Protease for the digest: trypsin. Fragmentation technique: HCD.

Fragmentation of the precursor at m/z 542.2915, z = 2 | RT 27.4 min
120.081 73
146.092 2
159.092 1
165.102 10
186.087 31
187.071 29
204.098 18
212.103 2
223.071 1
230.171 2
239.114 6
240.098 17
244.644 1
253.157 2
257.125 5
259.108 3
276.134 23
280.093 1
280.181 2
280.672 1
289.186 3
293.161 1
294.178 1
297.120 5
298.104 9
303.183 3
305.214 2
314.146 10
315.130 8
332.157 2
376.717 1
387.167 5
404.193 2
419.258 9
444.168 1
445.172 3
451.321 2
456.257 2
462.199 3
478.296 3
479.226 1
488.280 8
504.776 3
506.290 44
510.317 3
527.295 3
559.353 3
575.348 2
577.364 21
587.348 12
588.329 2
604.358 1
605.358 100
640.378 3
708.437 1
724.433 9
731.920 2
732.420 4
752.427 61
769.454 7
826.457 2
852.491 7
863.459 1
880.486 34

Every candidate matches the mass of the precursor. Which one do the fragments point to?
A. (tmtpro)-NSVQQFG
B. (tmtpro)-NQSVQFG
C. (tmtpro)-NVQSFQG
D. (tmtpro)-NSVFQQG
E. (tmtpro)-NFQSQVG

Candidate D.

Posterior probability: 0.98
Matched peaks:
- 120.081: imm(F)
- 186.087: y(2)-H2O
- 187.071: y(2)-NH3
- 204.098: y(2)
- 257.125: internal QQ
- 276.134: internal FQ
- 305.214: cleaved tag
- 314.146: y(3)-H2O
- 315.130: y(3)-NH3
- 332.157: y(3)
- 404.193: internal FQQ
- 419.258: b(1)
- 462.199: y(4)-NH3
- 478.296: a(2)
- 479.226: y(4)
- 488.280: b(2)-H2O
- 506.290: b(2)
- 577.364: a(3)
- 587.348: b(3)-H2O
- 588.329: b(3)-NH3
- 605.358: b(3)
- 724.433: a(4)
- 752.427: b(4)
- 852.491: a(5)
- 863.459: b(5)-NH3
- 880.486: b(5)